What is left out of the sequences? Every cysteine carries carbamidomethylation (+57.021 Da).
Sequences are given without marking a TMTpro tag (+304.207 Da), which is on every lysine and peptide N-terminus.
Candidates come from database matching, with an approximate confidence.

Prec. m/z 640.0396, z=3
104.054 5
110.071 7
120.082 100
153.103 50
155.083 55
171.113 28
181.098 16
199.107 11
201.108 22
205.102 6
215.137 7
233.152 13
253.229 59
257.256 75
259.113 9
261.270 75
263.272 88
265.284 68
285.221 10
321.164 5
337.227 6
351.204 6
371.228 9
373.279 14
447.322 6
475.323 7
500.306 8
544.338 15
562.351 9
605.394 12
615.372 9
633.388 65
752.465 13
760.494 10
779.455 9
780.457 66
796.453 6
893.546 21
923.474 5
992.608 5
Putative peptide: GISAFLVPMPTPGLTL
Probability correct: 0.99
Alternatives: nothing close
Theoretical neutral mass: 1917.0970 Da; Error: -0.0 ppm; Bond coverage: 8 of 15; Protein: Short-chain specific acyl-CoA dehydrogenase, mitochondrial (Acads, G3HI59); Residues: 209-224; Protein's organism: Cricetulus griseus; Neutral mass: 1917.097 Da; Cleavage: one end was not made by the enzyme
Annotated peaks: imm(M) = 104.05, imm(F) = 120.08, y2-H2O = 215.14, y2 = 233.15, a2 = 447.32, b2 = 475.32, y5 = 500.31, b3-H2O = 544.34, b3 = 562.35, a4 = 605.39, b4-H2O = 615.37, b4 = 633.39, a5 = 752.47, b5 = 780.46, b6 = 893.55, b7 = 992.61

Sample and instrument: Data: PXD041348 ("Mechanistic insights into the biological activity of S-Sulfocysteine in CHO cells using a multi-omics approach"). The material is from Cricetulus griseus. Conditions of this sample: run type: fraction series; strain: CHO-K1 GS; material: cells; extract: tryptic peptides, high pH reversed-phase fraction; fraction: fraction 4. Proteins were proteolysed with trypsin. MS used: timsTOF Pro.